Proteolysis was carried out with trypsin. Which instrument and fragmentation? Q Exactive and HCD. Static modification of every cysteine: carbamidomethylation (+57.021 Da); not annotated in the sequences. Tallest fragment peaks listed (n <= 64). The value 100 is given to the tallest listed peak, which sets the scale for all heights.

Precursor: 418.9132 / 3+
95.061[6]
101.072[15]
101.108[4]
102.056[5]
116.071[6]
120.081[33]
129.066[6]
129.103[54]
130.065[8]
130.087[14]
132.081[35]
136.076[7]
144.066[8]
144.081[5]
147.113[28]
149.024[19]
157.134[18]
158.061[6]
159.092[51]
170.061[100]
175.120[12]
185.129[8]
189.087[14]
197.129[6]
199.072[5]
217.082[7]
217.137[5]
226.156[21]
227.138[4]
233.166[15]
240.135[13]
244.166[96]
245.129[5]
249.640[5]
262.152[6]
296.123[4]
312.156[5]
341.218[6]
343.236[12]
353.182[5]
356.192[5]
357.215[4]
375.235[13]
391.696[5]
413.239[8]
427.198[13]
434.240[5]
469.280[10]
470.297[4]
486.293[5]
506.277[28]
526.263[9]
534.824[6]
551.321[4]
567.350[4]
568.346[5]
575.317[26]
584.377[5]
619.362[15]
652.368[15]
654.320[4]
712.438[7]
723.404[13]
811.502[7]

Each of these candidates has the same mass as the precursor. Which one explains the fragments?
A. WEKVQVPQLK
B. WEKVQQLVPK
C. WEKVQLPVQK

B
Counting the matched b and y ions gives 7 for A, 9 for B and 6 for C.

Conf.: near certain
Assigned peaks:
ion	m/z
immonium Q	101.07
immonium K	101.11
immonium E	102.06
y1-H2O	129.10
y1-NH3	130.09
y1	147.11
immonium W	159.09
y2-H2O	226.16
y2-NH3	227.14
y2	244.17
QLV internal	341.22
y3	343.24
VQQ internal	356.19
EKV internal	357.22
b6-NH3^2+	391.70
prec-NH3^3+	413.24
b3-NH3	427.20
VQQL internal	469.28
y8^2+	470.30
b8^2+	506.28
b4-NH3	526.26
y9^2+	534.82
y5-NH3	567.35
y5	584.38
b5-NH3	654.32
y6	712.44
y7	811.50